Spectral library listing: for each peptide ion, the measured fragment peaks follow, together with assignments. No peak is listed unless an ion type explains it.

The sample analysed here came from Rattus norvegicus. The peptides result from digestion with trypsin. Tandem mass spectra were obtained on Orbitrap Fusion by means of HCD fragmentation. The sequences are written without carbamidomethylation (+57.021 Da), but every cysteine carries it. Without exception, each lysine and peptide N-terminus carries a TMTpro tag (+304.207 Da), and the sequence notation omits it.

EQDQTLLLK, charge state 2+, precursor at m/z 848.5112
  305.214; 2612 whole tag
  406.262; 1694 a1
  434.257; 5795 b1
  451.320; 10000 y1
  562.315; 1932 b2
  564.404; 5566 y2
  677.342; 7744 b3
  677.488; 4029 y3
  777.406; 836 a4
  790.572; 1666 y4
  805.401; 3253 b4
  878.453; 919 a5
  888.438; 2214 b5-H2O
  891.620; 803 y5
  906.449; 4843 b5
  991.539; 1054 a6
  1001.522; 2038 b6-H2O
  1002.653; 933 y6-NH3
  1019.533; 4812 b6
  1019.678; 1013 y6
  1132.616; 4978 b7
  1245.698; 893 b8
Estimated probability: 0.99